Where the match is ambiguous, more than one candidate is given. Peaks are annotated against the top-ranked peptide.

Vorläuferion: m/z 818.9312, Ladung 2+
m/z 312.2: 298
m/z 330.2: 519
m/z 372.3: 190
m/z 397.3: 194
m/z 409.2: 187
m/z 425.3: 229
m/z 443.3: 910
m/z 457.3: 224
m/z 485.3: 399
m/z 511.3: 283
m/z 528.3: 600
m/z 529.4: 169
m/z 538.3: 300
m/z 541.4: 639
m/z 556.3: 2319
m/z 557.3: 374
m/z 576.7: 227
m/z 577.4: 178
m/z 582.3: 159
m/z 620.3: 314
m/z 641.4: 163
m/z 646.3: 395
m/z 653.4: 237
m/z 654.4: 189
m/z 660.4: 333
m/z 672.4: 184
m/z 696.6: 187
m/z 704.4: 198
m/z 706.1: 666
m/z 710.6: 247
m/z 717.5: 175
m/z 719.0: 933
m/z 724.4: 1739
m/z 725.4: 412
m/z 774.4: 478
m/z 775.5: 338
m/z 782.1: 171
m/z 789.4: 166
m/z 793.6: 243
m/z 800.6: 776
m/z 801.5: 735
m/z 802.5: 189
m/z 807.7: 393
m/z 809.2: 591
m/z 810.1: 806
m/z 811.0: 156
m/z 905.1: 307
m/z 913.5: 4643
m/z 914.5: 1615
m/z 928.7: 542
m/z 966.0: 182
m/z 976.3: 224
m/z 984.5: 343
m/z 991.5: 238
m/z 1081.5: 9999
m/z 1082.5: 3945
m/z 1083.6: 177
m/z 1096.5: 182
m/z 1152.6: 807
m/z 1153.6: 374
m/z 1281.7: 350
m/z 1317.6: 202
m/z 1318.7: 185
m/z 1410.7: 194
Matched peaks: 646.3 = y5, 913.5 = y8 +PGL, 984.5 = y9 +A, 1081.5 = y10 +P, 541.4 = y10^2, 1152.6 = y11 +A, 1281.7 = y12 +E, 485.3 = b4, 556.3 = b5 +A, 653.4 = b6 +P, 724.4 = b7 +A, 991.5 = b10 +PGL, 538.3 = b5-H2O, 528.3 = a5, 810.1 = parent-H2O^2, 557.3 = b5 iso1, 725.4 = b7 iso1, 914.5 = y8 iso1, 1082.5 = y10 iso1, 1153.6 = y11 iso1
Likeliest peptide: IIEEAPAPGLNEEVR - 0.99
Formula: C71H117N19O25 | Calculated mass: 1635.8468 Da | Precursor error: +0.6 ppm | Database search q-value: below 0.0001 | Neutral mass: 1635.848 Da

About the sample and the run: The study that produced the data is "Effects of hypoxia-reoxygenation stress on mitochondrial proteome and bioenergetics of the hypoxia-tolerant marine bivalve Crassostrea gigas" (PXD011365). Sample origin: Magallana gigas. Protease: trypsin. Expect fragment mass errors of up to 0.5 m/z.